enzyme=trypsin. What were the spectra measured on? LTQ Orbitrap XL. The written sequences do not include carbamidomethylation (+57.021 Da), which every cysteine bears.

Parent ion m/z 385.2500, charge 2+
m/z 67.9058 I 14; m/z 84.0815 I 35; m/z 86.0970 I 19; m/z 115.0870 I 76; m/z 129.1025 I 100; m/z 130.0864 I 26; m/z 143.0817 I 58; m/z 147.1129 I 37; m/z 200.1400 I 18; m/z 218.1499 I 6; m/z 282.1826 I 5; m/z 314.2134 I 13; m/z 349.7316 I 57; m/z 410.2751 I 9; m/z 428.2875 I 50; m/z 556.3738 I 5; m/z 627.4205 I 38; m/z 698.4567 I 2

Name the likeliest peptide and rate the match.
AAAKPLAK (99%)

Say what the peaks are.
{"84.08": "imm K-NH3", "86.10": "imm L/I", "115.09": "a2", "129.10": "y1-H2O", "130.09": "y1-NH3", "143.08": "b2", "147.11": "y1", "200.14": "y2-H2O", "218.15": "y2", "282.18": "internal PLA", "314.21": "y6++", "349.73": "y7++", "410.28": "y4-H2O", "428.29": "y4", "627.42": "y6", "698.46": "y7"}